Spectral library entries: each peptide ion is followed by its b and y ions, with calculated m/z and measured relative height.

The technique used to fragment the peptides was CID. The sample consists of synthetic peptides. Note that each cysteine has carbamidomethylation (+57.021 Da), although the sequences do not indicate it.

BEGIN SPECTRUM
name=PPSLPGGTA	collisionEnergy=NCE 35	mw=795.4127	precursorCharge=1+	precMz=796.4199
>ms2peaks
248.12: 10 <y3>
282.14: 50 <b3>
395.23: 619 <b4>
402.20: 999 <y5>
492.28: 20 <b5>
515.28: 250 <y6>
549.30: 30 <b6>
602.31: 20 <y7>
606.32: 80 <b7>
699.37: 180 <y8>
707.37: 519 <b8>
END SPECTRUM

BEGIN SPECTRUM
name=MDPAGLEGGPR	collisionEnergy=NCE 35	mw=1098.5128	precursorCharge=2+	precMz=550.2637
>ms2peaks
247.07: 30 <b2>
386.21: 40 <y4>
415.16: 20 <b4>
427.23: 999 <y9++>
472.19: 10 <b5>
484.74: 20 <y10++>
515.26: 50 <y5>
585.27: 40 <b6>
628.34: 20 <y6>
685.36: 70 <y7>
714.31: 30 <b7>
756.40: 20 <y8>
853.45: 120 <y9>
968.48: 10 <y10>
END SPECTRUM

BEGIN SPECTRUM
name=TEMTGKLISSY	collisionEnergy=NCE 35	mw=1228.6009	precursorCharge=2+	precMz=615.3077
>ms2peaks
182.08: 100 <y1>
231.10: 340 <b2>
269.11: 190 <y2>
356.15: 380 <y3>
362.14: 100 <b3>
434.74: 10 <y8++>
463.19: 140 <b4>
469.23: 80 <y4>
500.26: 170 <y9++>
520.21: 30 <b5>
524.77: 100 <b10++>
564.78: 40 <y10++>
582.31: 70 <y5>
648.30: 70 <b6>
710.41: 40 <y6>
761.39: 120 <b7>
767.43: 330 <y7>
868.48: 400 <y8>
874.47: 999 <b8>
961.50: 250 <b9>
999.52: 659 <y9>
1048.53: 170 <b10>
END SPECTRUM

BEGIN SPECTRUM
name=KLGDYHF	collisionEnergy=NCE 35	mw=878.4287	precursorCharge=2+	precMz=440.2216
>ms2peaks
166.09: 260 <y1>
242.19: 80 <b2>
299.21: 10 <b3>
303.15: 100 <y2>
357.68: 879 <b6++>
376.17: 30 <y6++>
414.23: 789 <b4>
466.21: 789 <y3>
577.30: 220 <b5>
581.24: 20 <y4>
638.26: 669 <y5>
714.36: 390 <b6>
751.34: 999 <y6>
END SPECTRUM

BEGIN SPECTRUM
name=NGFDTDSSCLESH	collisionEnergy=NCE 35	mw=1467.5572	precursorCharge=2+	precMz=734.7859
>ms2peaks
243.11: 80 <y2>
319.14: 390 <b3>
372.15: 130 <y3>
434.17: 160 <b4>
485.24: 120 <y4>
518.21: 120 <y9++>
535.21: 100 <b5>
575.72: 30 <y10++>
645.27: 250 <y5>
649.25: 270 <y11++>
650.24: 230 <b6>
677.76: 170 <y12++>
819.33: 529 <y7>
824.31: 70 <b8>
934.36: 559 <y8>
984.34: 50 <b9>
1035.40: 599 <y9>
1097.42: 50 <b10>
1150.43: 999 <y10>
1226.46: 100 <b11>
1297.50: 50 <y11>
1313.49: 40 <b12>
END SPECTRUM

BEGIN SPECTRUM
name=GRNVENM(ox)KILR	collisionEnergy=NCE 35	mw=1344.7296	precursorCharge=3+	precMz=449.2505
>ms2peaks
175.12: 250 <y1>
201.15: 31 <y3++>
214.13: 47 <b2>
265.19: 16 <y4++>
278.65: 16 <b5++>
288.20: 655 <y2>
328.17: 31 <b3>
335.67: 31 <b6++>
338.71: 47 <y5++>
395.73: 343 <y6++>
401.29: 999 <y3>
409.18: 140 <b7++>
427.24: 125 <b4>
460.26: 62 <y7++>
473.23: 265 <b8++>
509.79: 78 <y8++>
529.38: 16 <y4>
529.77: 281 <b9++>
556.28: 359 <b5>
566.81: 140 <y9++>
586.32: 468 <b10++>
644.86: 140 <y10++>
817.36: 31 <b7>
END SPECTRUM

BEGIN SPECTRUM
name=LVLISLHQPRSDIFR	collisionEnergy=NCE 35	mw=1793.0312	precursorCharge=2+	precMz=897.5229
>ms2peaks
322.19: 30 <y2>
326.24: 50 <b3>
435.27: 659 <y3>
439.33: 20 <b4>
445.75: 20 <y7++>
501.31: 10 <b9++>
509.78: 30 <y8++>
526.36: 50 <b5>
550.30: 70 <y4>
578.30: 60 <y9++>
579.36: 20 <b10++>
622.88: 30 <b11++>
634.85: 60 <y10++>
637.33: 130 <y5>
639.44: 40 <b6>
678.36: 90 <y11++>
680.39: 70 <b12++>
734.90: 160 <y12++>
736.93: 40 <b13++>
776.50: 130 <b7>
791.45: 160 <y13++>
793.43: 90 <y6>
810.47: 40 <b14++>
840.98: 90 <y14++>
890.48: 100 <y7>
904.56: 120 <b8>
1001.61: 120 <b9>
1018.54: 60 <y8>
1155.60: 90 <y9>
1157.72: 80 <b10>
1244.75: 30 <b11>
1268.69: 20 <y10>
1355.72: 40 <y11>
1359.77: 999 <b12>
1472.86: 60 <b13>
1619.93: 190 <b14>
END SPECTRUM

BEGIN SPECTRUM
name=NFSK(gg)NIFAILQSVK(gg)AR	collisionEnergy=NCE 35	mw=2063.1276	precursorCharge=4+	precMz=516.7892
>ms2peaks
175.12: 30 <y1>
244.65: 20 <y3++>
246.16: 60 <y2>
262.12: 130 <b2>
294.18: 10 <y4++>
337.70: 30 <y5++>
343.55: 20 <y8+++>
349.15: 20 <b3>
353.17: 20 <b5++>
367.22: 30 <y9+++>
401.73: 110 <y6++>
409.71: 160 <b6++>
416.25: 310 <y10+++>
453.94: 60 <y11+++>
458.27: 230 <y7++>
483.25: 240 <b7++>
488.29: 240 <y3>
491.96: 20 <y12+++>
550.33: 589 <y9++>
572.67: 50 <y13+++>
575.31: 70 <b9++>
587.36: 60 <y4>
591.29: 20 <b4>
601.68: 999 <y14+++>
623.87: 689 <y10++>
631.85: 30 <b10++>
650.70: 50 <y15+++>
674.39: 140 <y5>
680.41: 50 <y11++>
695.88: 10 <b11++>
705.33: 50 <b5>
737.43: 20 <y12++>
739.39: 20 <b12++>
802.45: 90 <y6>
818.42: 70 <b6>
915.54: 20 <y7>
965.48: 10 <b7>
END SPECTRUM